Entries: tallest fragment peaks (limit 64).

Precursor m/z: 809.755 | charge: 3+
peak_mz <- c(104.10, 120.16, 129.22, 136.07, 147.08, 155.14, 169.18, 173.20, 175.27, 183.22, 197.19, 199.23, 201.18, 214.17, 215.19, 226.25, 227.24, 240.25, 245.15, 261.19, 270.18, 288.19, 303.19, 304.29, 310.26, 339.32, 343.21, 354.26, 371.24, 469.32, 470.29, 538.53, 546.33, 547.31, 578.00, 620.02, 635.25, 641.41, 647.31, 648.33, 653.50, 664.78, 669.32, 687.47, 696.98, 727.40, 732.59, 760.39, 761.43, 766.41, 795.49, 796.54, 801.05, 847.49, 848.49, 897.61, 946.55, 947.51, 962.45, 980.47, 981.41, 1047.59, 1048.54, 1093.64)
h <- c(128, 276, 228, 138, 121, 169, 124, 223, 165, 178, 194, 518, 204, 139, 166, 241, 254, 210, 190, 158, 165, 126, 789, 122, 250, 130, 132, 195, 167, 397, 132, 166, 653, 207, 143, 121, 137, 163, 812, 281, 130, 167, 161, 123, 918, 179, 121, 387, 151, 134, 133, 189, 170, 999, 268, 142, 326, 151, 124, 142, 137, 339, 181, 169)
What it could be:
1. ITLPQQDPSLMGVTVSITGADQR (confidence 0.99)
Modified residues: none; Explained intensity: 49%; Cleavages seen: 14 of 22; Neutral mass: 2426.243 Da; Order not shown by the fragments: I1-T2, L3-D7, P8-S9, M11-G12, A20-D21
Assignments:
  175.27 y1
  303.19 y2
  245.15 y4++
  546.33 y5
  647.31 y6
  760.39 y7
  847.49 y8
  946.55 y9
  1047.59 y10
  215.19 b2
  796.54 b7
  980.47 b9
  1093.64 b10
  641.41 b12++
  197.19 b2-H2O
  310.26 b3-H2O
  732.59 b14-H2O++
  104.10 imm M
  547.31 y5 isotope
  648.33 y6 isotope
  761.43 y7 isotope
  848.49 y8 isotope
  947.51 y9 isotope
  1048.54 y10 isotope

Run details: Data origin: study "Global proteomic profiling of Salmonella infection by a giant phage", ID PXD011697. The proteins underwent trypsin digestion. Instrument of acquisition: Orbitrap Fusion Lumos. Fragment tolerance: 0.5 m/z.